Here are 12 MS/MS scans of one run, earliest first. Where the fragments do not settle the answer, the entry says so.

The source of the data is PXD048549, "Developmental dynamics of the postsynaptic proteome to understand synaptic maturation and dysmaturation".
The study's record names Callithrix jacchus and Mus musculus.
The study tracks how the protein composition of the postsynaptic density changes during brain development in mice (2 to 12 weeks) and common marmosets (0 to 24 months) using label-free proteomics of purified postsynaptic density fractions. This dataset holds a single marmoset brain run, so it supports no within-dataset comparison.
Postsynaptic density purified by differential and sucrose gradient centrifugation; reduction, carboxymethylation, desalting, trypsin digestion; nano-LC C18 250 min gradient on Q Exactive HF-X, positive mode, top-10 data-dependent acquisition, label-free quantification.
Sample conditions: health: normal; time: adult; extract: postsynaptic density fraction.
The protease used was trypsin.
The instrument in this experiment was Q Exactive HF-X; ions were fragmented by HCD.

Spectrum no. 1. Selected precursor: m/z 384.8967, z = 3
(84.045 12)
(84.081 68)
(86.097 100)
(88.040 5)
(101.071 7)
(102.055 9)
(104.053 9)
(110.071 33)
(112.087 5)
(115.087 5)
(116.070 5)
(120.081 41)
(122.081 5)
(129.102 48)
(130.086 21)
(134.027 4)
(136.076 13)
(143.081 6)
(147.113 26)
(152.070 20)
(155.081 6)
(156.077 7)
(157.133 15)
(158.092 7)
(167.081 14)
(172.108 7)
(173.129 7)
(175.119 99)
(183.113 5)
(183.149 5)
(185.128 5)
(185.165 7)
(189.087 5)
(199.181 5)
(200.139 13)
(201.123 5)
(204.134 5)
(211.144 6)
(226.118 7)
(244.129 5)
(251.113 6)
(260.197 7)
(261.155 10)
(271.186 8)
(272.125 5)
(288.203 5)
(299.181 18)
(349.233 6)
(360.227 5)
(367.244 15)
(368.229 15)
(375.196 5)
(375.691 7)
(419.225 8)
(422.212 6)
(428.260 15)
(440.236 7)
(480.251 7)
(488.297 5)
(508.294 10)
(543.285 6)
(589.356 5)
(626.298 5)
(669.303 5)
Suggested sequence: KLLEHLSGAGK
Probability correct: 90%
Modifications: none | Precursor error: +1.7 ppm | Measured neutral mass: 1151.668 Da
Assignments: 147.11 -> y1; 204.13 -> y2; 419.23 -> y5; 129.10 -> y1-H2O; 130.09 -> y1-NH3; 84.05 -> imm E-H2O; 84.08 -> imm K-NH3; 86.10 -> imm L/I; 102.06 -> imm E; 110.07 -> imm H

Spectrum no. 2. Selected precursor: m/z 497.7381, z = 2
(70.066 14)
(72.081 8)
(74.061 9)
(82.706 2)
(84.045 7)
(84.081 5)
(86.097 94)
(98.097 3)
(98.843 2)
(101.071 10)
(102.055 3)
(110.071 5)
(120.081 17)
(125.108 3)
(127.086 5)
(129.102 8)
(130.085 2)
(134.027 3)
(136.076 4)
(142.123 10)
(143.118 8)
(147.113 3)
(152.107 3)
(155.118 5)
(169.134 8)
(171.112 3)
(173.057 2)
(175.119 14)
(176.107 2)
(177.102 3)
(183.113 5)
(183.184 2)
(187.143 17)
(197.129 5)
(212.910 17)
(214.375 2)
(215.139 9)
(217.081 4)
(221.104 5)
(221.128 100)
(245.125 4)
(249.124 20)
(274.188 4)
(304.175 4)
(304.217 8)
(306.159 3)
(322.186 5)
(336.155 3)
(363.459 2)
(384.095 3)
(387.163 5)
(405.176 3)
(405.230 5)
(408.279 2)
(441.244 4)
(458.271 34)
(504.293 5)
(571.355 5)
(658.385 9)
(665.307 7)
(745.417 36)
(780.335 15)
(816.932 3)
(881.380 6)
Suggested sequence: LTDC(cm)VVMR
Probability correct: 99%
Modifications: carboxymethylation on C4 | Precursor error: -0.7 ppm | Measured neutral mass: 993.462 Da
Assignments: 175.12 -> y1; 306.16 -> y2; 405.23 -> y3; 504.29 -> y4; 665.31 -> y5; 780.34 -> y6; 881.38 -> y7; 215.14 -> b2; 197.13 -> b2-H2O; 187.14 -> a2; 72.08 -> imm V; 74.06 -> imm T; 86.10 -> imm L/I

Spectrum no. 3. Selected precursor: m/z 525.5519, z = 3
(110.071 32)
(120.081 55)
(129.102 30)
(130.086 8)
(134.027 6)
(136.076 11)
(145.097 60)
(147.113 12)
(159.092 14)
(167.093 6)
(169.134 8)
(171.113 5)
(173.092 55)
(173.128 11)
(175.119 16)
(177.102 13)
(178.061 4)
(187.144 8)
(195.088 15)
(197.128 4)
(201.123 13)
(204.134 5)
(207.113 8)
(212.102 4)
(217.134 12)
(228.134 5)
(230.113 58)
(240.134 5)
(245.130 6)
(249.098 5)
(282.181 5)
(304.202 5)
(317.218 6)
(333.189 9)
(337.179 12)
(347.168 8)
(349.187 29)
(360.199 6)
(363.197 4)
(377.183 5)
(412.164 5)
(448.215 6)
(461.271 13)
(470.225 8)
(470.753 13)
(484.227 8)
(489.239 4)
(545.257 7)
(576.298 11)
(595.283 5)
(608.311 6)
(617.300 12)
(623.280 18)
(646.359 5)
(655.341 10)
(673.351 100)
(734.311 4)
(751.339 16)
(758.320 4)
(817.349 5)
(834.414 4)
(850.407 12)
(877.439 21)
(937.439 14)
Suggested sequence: GHQFSC(cm)VC(cm)LHGDR
Probability correct: 90%
Modifications: carboxymethylation on C6 and carboxymethylation on C8 | Precursor error: -4.0 ppm | Measured neutral mass: 1573.634 Da
Assignments: 175.12 -> y1; 347.17 -> y3; 484.23 -> y4; 758.32 -> y6; 195.09 -> b2; 167.09 -> a2; 110.07 -> imm H; 120.08 -> imm F

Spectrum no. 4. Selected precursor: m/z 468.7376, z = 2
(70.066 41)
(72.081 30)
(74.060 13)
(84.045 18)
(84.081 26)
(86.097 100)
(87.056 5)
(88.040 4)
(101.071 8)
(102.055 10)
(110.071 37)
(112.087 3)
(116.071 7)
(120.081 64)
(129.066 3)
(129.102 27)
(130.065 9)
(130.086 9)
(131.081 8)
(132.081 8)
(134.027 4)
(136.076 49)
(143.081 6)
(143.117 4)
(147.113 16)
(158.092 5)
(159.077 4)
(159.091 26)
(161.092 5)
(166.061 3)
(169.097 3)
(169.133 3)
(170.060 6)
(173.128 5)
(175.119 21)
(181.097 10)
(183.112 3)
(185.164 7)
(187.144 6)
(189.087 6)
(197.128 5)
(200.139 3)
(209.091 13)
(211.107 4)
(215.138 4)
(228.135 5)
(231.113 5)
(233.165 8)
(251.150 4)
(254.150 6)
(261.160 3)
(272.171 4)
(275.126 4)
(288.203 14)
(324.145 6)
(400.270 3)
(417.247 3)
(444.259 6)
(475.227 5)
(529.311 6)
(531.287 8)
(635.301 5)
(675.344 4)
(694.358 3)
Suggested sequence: STIVDC(cm)LK
Probability correct: 90%
Modifications: carboxymethylation on C6 | Precursor error: -2.9 ppm | Measured neutral mass: 935.461 Da
Assignments: 147.11 -> y1; 635.30 -> y5; 189.09 -> b2; 129.10 -> y1-H2O; 130.09 -> y1-NH3; 161.09 -> a2; 72.08 -> imm V; 74.06 -> imm T; 84.08 -> imm K-NH3; 86.10 -> imm L/I; 88.04 -> imm D

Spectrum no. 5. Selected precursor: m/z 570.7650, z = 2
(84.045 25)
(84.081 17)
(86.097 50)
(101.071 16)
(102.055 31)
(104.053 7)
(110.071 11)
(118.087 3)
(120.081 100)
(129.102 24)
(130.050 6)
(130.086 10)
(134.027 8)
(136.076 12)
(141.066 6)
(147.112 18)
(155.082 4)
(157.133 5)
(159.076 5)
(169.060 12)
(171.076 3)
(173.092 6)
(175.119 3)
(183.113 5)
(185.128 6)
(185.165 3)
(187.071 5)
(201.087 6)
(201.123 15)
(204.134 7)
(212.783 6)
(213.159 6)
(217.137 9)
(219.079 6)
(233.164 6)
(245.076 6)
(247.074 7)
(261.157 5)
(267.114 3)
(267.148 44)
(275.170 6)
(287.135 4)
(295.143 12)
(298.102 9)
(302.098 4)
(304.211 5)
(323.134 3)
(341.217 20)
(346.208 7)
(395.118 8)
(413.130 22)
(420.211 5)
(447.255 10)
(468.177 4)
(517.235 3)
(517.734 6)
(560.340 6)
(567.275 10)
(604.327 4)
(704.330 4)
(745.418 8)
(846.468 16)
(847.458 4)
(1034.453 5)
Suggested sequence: EVC(cm)FTIENK
Probability correct: 90%
Modifications: carboxymethylation on C3 | Precursor error: -1.3 ppm | Measured neutral mass: 1139.515 Da
Assignments: 147.11 -> y1; 261.16 -> y2; 604.33 -> y5; 129.10 -> y1-H2O; 130.09 -> y1-NH3; 102.06 -> a1; 201.12 -> a2; 84.05 -> imm E-H2O; 84.08 -> imm K-NH3; 86.10 -> imm L/I; 120.08 -> imm F

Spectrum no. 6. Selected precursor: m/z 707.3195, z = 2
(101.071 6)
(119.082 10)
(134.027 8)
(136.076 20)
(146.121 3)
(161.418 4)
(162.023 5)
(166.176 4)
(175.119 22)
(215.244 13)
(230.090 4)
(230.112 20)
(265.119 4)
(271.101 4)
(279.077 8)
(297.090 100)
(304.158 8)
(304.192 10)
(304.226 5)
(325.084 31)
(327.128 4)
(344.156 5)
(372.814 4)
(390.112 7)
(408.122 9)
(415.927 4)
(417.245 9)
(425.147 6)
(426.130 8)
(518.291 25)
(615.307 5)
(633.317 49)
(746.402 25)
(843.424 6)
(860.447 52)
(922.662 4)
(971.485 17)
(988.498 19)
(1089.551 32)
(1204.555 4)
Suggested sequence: C(cm)YTQNIDTLER
Probability correct: 99%
Modifications: carboxymethylation on C1 | Precursor error: +0.2 ppm | Measured neutral mass: 1412.624 Da
Assignments: 175.12 -> y1; 304.16 -> y2; 417.25 -> y3; 518.29 -> y4; 633.32 -> y5; 746.40 -> y6; 860.45 -> y7; 988.50 -> y8; 1089.55 -> y9; 325.08 -> b2; 426.13 -> b3; 615.31 -> y5-H2O; 843.42 -> y7-NH3; 971.49 -> y8-NH3; 408.12 -> b3-H2O; 134.03 -> a1; 297.09 -> a2; 230.11 -> internal TQ; 265.12 -> internal YT; 344.16 -> internal TQN; 101.07 -> imm Q; 136.08 -> imm Y

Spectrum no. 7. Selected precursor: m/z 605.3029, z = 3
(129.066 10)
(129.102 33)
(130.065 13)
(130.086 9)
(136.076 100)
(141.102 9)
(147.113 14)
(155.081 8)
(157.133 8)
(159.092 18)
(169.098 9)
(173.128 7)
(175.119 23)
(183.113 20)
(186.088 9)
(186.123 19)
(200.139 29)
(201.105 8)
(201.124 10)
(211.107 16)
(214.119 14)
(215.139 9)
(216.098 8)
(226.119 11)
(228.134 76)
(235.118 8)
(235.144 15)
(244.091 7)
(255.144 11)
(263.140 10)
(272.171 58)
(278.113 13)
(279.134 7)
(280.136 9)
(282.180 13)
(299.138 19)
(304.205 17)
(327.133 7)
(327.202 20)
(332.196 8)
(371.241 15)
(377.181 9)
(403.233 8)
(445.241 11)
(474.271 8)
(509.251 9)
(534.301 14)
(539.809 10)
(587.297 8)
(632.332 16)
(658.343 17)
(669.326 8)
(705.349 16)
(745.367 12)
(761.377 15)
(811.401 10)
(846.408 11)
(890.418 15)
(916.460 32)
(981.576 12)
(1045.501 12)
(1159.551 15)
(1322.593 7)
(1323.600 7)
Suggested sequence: GAGAAAAAGAAALEESAAAGQK
Probability correct: 90%
Modifications: none | Precursor error: -5.4 ppm | Measured neutral mass: 1812.887 Da
Assignments: 147.11 -> y1; 332.20 -> y3; 403.23 -> y4; 474.27 -> y5; 632.33 -> y7; 761.38 -> y8; 890.42 -> y9; 129.07 -> b2; 186.09 -> b3; 669.33 -> b10; 811.40 -> b12; 129.10 -> y1-H2O; 130.09 -> y1-NH3

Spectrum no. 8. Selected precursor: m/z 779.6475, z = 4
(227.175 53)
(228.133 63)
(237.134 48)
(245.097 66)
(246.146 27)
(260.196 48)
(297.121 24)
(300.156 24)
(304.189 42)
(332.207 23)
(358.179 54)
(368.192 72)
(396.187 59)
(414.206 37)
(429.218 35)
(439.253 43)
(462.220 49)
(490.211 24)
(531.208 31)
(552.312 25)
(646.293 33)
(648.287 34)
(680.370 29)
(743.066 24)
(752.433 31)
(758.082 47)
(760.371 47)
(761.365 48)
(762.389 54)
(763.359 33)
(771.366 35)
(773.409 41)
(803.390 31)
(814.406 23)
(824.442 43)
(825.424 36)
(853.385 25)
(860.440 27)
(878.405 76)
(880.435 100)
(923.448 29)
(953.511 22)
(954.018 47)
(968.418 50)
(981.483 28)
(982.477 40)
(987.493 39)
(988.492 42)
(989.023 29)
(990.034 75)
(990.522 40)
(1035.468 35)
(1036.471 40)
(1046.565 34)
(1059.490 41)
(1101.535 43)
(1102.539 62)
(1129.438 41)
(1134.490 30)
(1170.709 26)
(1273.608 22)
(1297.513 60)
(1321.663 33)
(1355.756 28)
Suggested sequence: ALSDHHVYLEGTLLKPNM(ox)VTPGHAC(cm)PIK
Probability correct: 60%
Measured neutral mass: 3114.561 Da
Assignments: 260.20 -> y2; 880.44 -> y8; 981.48 -> y9; 760.37 -> b7; 923.45 -> b8; 462.22 -> b8^2

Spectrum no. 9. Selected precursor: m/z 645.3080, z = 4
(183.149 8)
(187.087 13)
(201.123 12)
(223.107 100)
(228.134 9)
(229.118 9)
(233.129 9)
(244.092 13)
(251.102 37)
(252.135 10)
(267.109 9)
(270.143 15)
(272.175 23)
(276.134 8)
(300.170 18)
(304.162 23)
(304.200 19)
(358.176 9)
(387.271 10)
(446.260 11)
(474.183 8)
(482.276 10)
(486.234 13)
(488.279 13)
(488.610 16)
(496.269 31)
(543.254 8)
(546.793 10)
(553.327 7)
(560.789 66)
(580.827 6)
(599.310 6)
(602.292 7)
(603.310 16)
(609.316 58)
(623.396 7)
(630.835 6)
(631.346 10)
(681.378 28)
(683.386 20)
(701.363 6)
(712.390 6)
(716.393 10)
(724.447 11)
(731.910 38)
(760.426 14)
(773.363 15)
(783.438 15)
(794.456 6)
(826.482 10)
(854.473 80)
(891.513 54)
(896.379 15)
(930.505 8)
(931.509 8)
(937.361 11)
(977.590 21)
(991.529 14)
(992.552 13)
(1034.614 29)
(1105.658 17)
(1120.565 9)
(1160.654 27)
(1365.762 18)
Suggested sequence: VKDTDDVPM(ox)ILVGNKC(cm)DLEDER
Probability correct: 60%
Measured neutral mass: 2577.203 Da
Assignments: 304.16 -> y2; 937.36 -> y7; 773.36 -> b7

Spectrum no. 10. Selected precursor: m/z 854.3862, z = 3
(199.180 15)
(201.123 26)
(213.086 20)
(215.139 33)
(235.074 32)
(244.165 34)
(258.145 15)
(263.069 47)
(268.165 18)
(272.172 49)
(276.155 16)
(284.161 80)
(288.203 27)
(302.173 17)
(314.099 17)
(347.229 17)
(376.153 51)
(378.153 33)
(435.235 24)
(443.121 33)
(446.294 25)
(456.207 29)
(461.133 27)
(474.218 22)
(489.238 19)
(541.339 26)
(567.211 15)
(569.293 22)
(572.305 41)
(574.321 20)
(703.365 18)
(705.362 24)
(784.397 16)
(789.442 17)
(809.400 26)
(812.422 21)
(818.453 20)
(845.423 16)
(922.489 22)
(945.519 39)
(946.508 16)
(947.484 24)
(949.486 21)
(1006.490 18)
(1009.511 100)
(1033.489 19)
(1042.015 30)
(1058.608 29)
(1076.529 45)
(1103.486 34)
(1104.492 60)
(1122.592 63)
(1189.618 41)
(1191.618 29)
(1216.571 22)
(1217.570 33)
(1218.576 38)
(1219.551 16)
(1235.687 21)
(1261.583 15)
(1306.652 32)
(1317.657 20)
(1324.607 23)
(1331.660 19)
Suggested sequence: EDSM(ox)ADNSQHLQIEELMNALEK
Probability correct: 99%
Modifications: oxidation on M4 | Precursor error: -2.1 ppm | Measured neutral mass: 2560.137 Da
Assignments: 276.16 -> y2; 574.32 -> y5; 705.36 -> y6; 818.45 -> y7; 947.48 -> y8; 1076.53 -> y9; 1189.62 -> y10; 1317.66 -> y11; 784.40 -> y13^2; 1006.49 -> y17^2; 1042.02 -> y18^2; 1216.57 -> y21^2; 258.15 -> y2-H2O; 1033.49 -> y18-NH3^2; 314.10 -> b3-H2O; 461.13 -> b4-H2O
Probably co-isolated: SLSDALISLQM(ox)VYPR (2+), giving 201.12 -> b2; 272.17 -> y2; 435.24 -> y3; 474.22 -> b5; 809.40 -> y6; 1009.51 -> y8; 1122.59 -> y9; 1235.69 -> y10

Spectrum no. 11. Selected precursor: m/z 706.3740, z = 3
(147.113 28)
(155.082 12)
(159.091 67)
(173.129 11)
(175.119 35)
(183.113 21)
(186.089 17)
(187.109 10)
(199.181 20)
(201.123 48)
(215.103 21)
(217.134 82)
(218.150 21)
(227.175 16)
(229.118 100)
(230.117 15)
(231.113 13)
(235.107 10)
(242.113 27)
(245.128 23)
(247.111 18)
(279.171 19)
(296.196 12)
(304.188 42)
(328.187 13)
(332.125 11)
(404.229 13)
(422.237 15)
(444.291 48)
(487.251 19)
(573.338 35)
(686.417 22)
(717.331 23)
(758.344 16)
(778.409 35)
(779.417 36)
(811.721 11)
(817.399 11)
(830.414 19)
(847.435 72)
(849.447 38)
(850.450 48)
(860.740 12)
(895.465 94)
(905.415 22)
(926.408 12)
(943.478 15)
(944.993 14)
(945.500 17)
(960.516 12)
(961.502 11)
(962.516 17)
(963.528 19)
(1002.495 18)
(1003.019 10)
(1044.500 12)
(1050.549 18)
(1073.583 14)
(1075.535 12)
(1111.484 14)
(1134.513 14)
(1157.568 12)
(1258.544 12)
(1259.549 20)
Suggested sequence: IDVPANRYDLLC(cm)LEGLVR
Probability correct: 99%
Modifications: carboxymethylation on C12 | Precursor error: +0.7 ppm | Measured neutral mass: 2116.100 Da
Assignments: 175.12 -> y1; 444.29 -> y4; 573.34 -> y5; 686.42 -> y6; 847.44 -> y7; 960.52 -> y8; 1073.58 -> y9; 895.47 -> y15^2; 944.99 -> y16^2; 1002.50 -> y17^2; 229.12 -> b2; 328.19 -> b3; 1044.50 -> b9; 830.41 -> y7-NH3; 943.48 -> y8-NH3; 201.12 -> a2; 717.33 -> internal PANRYD; 945.50 -> y16^2+i

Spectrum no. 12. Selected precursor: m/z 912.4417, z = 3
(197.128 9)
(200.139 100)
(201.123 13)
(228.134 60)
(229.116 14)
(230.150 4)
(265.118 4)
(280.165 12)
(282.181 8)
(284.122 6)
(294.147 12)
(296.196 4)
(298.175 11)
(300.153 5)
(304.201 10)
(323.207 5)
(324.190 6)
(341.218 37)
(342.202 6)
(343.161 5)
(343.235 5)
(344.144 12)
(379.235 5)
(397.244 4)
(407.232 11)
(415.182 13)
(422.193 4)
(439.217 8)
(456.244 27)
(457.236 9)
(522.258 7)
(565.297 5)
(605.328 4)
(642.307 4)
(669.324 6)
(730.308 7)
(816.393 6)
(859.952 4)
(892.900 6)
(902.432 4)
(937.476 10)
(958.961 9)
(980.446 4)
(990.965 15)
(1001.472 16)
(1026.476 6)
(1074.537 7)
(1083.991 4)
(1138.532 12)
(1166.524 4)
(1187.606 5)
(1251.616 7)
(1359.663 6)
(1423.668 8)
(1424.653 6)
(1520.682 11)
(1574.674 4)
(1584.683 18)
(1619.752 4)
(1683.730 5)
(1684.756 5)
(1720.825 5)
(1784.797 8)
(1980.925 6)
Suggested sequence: NLLDIDAPVTVC(cm)GDIHGQFFDLM(ox)K
Probability correct: 99%
Modifications: carboxymethylation on C12 and oxidation on M23 | Precursor error: +1.8 ppm | Measured neutral mass: 2734.303 Da
Assignments: 294.15 -> y2; 407.23 -> y3; 522.26 -> y4; 669.32 -> y5; 816.39 -> y6; 1001.47 -> y8; 1138.53 -> y9; 1251.62 -> y10; 1423.67 -> y12; 1584.68 -> y13; 1683.73 -> y14; 1784.80 -> y15; 892.90 -> y15^2; 1980.93 -> y17; 990.97 -> y17^2; 1026.48 -> y18^2; 1083.99 -> y19^2; 228.13 -> b2; 341.22 -> b3; 456.24 -> b4; 230.15 -> y2-CH4SO; 343.24 -> y3-CH4SO; 605.33 -> y5-CH4SO; 937.48 -> y8-CH4SO; 1074.54 -> y9-CH4SO; 1359.66 -> y12-CH4SO; 1520.68 -> y13-CH4SO; 1619.75 -> y14-CH4SO; 958.96 -> y17-CH4SO^2; 323.21 -> b3-H2O; 324.19 -> b3-NH3; 439.22 -> b4-NH3; 200.14 -> a2; 197.13 -> internal PV; 201.12 -> internal VT; 229.12 -> internal LD; 280.17 -> internal PVT-H2O; 284.12 -> internal DAP; 298.18 -> internal PVT; 300.15 -> internal IDA; 342.20 -> internal LLD; 344.14 -> internal DID; 397.24 -> internal PVTV; 415.18 -> internal DIDA